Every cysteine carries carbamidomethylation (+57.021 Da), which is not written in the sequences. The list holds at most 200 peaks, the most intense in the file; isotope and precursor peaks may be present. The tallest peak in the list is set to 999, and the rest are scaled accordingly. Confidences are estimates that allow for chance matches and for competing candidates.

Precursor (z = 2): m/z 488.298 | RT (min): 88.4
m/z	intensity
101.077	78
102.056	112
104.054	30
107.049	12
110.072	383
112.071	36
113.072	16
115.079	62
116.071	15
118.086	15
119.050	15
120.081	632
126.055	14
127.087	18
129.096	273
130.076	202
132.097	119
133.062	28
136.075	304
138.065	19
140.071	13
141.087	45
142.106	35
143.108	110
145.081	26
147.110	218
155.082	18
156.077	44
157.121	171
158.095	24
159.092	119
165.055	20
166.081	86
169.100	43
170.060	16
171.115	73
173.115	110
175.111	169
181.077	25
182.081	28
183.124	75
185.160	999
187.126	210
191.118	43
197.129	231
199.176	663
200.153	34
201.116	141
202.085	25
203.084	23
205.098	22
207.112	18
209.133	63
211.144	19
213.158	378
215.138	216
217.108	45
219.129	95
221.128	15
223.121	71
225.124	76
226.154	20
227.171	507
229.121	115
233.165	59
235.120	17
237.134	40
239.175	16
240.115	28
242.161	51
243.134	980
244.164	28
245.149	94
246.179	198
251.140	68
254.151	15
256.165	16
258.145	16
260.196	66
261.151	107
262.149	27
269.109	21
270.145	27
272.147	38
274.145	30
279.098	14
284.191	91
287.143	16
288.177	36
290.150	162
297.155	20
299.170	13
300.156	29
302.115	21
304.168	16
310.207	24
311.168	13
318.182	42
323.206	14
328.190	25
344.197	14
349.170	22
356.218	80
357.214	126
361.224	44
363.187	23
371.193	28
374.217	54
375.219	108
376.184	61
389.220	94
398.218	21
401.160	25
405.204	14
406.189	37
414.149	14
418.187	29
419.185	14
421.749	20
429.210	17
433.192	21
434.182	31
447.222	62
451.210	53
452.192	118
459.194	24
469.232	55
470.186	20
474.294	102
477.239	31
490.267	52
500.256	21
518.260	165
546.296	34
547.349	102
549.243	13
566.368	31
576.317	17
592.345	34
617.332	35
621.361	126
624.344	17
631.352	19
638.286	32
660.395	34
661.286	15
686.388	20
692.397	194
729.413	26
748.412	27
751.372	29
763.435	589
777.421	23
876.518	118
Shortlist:
1. VLAAFVEVK, probability 99%
Mods: none
Molecular formula: C47H78N10O12
Cleavages seen: 8 of 8
Organism: Homo sapiens
Precursor neutral mass: 974.581 Da
Marked peaks: 147.110 is y1 | 246.179 is y2 | 375.219 is y3 | 474.294 is y4 | 621.361 is y5 | 692.397 is y6 | 763.435 is y7 | 876.518 is y8 | 213.158 is b2 | 357.214 is y3-H2O | 256.165 is int. LAA | 290.150 is int. AAF | 318.182 is int. AFV | 376.184 is int. FVE | 389.220 is int. AAFV | 447.222 is int. AFVE | 102.056 is immonium E | 120.081 is immonium F

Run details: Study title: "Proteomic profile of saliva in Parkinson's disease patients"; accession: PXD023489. The sample was prepared from Homo sapiens. Conditions of this sample: material: saliva. Enzyme used for proteolysis: trypsin. Measured on Q Exactive.